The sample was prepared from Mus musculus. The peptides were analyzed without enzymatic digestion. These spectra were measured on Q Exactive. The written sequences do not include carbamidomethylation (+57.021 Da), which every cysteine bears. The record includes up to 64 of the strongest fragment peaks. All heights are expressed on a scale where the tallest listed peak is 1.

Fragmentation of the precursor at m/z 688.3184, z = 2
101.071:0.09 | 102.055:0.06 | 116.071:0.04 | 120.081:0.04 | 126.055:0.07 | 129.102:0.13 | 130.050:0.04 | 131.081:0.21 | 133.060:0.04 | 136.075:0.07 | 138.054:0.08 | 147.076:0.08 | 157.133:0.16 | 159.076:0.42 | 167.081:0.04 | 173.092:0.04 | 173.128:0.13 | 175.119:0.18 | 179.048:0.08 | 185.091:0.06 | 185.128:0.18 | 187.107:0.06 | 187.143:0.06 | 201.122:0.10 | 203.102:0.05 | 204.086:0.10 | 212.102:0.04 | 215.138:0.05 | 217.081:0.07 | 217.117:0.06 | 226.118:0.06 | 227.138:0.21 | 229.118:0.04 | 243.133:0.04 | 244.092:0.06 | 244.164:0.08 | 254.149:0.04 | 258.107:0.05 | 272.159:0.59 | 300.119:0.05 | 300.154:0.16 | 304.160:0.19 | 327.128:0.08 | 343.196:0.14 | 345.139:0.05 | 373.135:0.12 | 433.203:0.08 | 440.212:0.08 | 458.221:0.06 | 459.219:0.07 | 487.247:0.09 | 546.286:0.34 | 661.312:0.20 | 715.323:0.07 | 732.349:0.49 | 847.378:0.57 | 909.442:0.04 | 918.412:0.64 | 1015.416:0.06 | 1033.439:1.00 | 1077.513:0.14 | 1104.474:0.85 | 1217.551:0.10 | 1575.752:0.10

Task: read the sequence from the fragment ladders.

Taking the precursor at m/z 688.3184 with its charge of 2+, we get a neutral mass of 1374.622 Da.

y series (read from the C-terminus; start 19.018, water plus a proton):
y1 175.119: +156.101 = R
y2 304.160: +129.041 = E
y3 433.203: +129.043 = E
y4 546.286: +113.083 = L/I
y5 661.312: +115.026 = D
y6 732.349: +71.037 = A
y7 847.378: +115.029 = D
y8 918.412: +71.034 = A
y9 1033.439: +115.027 = D
y10 1104.474: +71.035 = A
y11 1217.551: +113.077 = L/I
Delta mass, final y ion to intact peptide (MH+): 158.08 = possibly A + S, or G + T (order not shown)

b-ion series, N-terminus onward, starting at 1.007 (a proton):
b2 159.076: +158.069 = possibly A + S, or G + T (order not shown)
b3 272.159: +113.083 = L/I
b4 343.196: +71.037 = A
b5 458.221: +115.025 = D
b? 715.323: +257.102 = possibly A + W, or C(+57.02) + P, or E + Q (order not shown)

The steps fix [158.069 Da]LADADADLEER, where a mass stands for residues that they leave open. L = Leu or Ile.

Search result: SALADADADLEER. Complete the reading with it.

SA weighs 158.069, for the gap of 158.069.
Its calculated mass is 1374.626 Da, and the precursor gives 1374.622.

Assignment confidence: 99%
Explained peaks: y1+ 175.119 | y2+ 304.160 | y3+ 433.203 | y4+ 546.286 | y5+ 661.312 | y6+ 732.349 | y7+ 847.378 | y8+ 918.412 | y9+ 1033.439 | y10+ 1104.474 | y11+ 1217.551 | b2+ 159.076 | b3+ 272.159 | b4+ 343.196 | b5+ 458.221 | b8+ 715.323 | b3-H2O+ 254.149 | b5-H2O+ 440.212 | a2+ 131.081 | a3+ 244.164 | AL-CO internal 157.133 | AL internal 185.128 | DL-CO internal 201.122 | LE-CO internal 215.138 | DL internal 229.118 | LE internal 243.133 | ADA internal 258.107 | LAD internal 300.154 | ADAD internal 373.135 | imm. E 102.055